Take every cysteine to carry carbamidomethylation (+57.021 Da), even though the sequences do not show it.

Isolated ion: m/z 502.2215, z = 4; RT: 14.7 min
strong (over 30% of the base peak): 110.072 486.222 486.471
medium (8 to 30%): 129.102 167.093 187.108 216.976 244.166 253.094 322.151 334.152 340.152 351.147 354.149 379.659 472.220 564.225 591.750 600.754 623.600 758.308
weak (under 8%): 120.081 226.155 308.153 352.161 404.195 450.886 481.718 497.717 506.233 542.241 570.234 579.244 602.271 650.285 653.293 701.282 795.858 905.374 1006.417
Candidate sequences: unidentified
Measured neutral mass: 2004.857 Da

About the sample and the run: The sample derives from Homo sapiens. Protease for the digest: trypsin. MS instrument: Q Exactive | fragmentation: HCD.